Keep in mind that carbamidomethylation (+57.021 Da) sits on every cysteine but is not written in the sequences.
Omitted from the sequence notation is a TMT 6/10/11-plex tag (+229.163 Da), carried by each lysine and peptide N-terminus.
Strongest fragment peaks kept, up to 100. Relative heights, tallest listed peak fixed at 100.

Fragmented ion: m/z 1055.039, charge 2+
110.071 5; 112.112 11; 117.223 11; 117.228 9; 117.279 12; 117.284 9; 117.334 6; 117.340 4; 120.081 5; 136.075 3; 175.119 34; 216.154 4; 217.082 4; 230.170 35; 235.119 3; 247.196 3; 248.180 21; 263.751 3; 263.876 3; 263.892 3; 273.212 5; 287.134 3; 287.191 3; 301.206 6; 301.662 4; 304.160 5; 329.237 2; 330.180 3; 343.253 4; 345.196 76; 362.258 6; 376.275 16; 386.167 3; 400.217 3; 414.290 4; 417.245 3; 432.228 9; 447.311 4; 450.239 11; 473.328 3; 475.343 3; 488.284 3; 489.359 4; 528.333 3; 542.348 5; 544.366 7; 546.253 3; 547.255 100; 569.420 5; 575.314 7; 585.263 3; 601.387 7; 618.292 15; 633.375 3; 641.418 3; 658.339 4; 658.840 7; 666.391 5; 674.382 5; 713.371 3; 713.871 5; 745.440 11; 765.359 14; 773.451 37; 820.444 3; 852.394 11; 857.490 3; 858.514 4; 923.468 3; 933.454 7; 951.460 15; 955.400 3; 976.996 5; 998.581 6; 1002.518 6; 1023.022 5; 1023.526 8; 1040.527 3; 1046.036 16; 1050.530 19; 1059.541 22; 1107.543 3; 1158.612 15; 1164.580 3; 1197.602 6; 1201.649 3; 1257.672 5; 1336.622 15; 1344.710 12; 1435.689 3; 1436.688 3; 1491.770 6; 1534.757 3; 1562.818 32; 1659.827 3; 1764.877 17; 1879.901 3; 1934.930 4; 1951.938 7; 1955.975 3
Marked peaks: y1 +R at 175.119; y2 +E at 304.160; y3 +I at 417.245; y4 +A at 488.284; y5 +S at 575.314; y6 +V at 674.382; y7 +V at 773.451; y10 +GGD at 1002.518; y11 +G at 1059.541; y12 +V at 1158.612; y13 +V at 1257.672; y14 +S at 1344.710; y15 +F at 1491.770; y16 +A at 1562.818; y18 +SD at 1764.877; b1 +D at 345.196; b2 +S at 432.228; b3 +D at 547.255; b4 +A at 618.292; b5 +F at 765.359; b6 +S at 852.394; b7 +V at 951.460; b8 +V at 1050.530; b9 +G at 1107.543; b10 +G at 1164.580; b12 +GD at 1336.622; b13 +V at 1435.689; b14 +V at 1534.757; y2-NH3 at 287.134; y3-NH3 at 400.217; y17-H2O at 1659.827; b7-H2O at 933.454; a7 at 923.468; parent-H2O++ at 1046.036; imm. F at 120.081; intact tag at 230.170; b13 isotope at 1436.688
Best match: DSDAFSVVGGGDVVSAIER
Confidence: high
Also possible: none found
Modifications: only the fixed ones
Monoisotopic mass: 2108.0589 Da
Intensity explained: 63%
Bond coverage: 17 of 18
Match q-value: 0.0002
From protein: Phosphoglycerate kinase (pgk, A0A6P1ZLI5)
Precursor neutral mass: 2108.063 Da
Residues whose order the peaks leave open: G11-D12

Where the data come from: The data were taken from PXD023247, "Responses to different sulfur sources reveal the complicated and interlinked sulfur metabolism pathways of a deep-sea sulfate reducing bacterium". Organism(s): Oceanidesulfovibrio marinus. Experimental condition: run type: fraction series; strain: CS1; material: cells. For digestion, trypsin was used. Spectra were recorded on Q Exactive Plus using HCD fragmentation.